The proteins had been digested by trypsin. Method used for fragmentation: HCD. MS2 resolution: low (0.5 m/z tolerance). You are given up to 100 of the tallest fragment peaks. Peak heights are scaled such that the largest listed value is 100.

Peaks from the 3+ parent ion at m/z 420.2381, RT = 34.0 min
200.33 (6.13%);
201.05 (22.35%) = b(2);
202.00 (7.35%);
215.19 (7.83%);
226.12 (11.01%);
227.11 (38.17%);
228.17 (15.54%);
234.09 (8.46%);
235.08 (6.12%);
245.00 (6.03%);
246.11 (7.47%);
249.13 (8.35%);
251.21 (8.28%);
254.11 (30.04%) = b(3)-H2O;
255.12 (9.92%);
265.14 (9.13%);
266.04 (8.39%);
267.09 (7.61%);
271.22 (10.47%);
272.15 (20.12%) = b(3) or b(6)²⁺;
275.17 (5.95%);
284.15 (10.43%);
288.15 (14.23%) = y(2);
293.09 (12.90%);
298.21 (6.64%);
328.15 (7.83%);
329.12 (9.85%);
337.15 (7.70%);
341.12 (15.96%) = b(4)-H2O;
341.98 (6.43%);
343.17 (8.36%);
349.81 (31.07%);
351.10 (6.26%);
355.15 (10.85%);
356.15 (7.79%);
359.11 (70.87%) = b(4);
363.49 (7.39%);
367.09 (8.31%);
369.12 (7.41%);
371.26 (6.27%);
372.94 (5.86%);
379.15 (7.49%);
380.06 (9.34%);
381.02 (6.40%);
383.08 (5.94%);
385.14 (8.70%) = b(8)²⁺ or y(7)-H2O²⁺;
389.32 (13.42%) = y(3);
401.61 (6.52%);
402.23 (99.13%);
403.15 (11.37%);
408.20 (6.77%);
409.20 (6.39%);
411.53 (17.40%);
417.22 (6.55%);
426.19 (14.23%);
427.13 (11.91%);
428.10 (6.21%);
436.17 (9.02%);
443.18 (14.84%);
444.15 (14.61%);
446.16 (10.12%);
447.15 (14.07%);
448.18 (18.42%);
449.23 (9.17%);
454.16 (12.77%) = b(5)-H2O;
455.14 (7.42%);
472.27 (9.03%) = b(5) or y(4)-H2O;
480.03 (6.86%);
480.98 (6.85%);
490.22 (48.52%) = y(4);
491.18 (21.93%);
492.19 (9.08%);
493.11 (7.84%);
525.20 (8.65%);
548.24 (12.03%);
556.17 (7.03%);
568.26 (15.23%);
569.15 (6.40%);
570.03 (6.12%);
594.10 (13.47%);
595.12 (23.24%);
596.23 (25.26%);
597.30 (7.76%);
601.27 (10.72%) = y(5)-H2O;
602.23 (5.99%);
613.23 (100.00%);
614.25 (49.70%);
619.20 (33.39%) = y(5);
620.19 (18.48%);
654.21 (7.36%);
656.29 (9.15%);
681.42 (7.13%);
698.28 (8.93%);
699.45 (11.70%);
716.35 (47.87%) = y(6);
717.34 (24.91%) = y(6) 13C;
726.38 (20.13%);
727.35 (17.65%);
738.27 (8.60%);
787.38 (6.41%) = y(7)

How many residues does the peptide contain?
Peptide length = 12 residues.

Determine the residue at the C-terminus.
It is arginine (R).

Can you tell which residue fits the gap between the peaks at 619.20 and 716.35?
Gap of 97.15 observed, consistent with residue mass 97.05 for proline (P).

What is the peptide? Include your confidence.
TVASLAPETTIR
How sure: 99%

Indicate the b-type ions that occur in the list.
b2 and b4.